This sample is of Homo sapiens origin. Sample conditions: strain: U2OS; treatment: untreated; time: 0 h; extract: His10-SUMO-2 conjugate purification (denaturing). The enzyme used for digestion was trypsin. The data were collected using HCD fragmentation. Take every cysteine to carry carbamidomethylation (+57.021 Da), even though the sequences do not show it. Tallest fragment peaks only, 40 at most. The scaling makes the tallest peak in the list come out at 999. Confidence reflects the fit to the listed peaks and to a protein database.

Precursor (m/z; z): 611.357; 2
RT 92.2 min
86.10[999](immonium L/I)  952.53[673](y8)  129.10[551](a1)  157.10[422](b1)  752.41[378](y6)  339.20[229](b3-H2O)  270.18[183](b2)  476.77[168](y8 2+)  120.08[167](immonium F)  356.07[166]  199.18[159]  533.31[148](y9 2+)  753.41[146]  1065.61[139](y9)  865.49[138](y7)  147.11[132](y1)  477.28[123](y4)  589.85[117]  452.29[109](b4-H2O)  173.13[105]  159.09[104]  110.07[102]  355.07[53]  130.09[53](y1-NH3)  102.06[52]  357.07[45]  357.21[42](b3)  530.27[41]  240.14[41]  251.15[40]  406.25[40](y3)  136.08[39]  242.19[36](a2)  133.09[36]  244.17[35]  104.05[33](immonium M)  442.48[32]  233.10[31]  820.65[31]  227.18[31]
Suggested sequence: [+43.0058]-LISLFQAMKK
How sure: 99%
Mods: carbamylation on the N-terminus; Elemental formula: C56H96N14O14S; Source protein: Plectin (PLEC, Q15149); Location: 4159-4168; Order not shown by the fragments: F5-Q6, M8-K9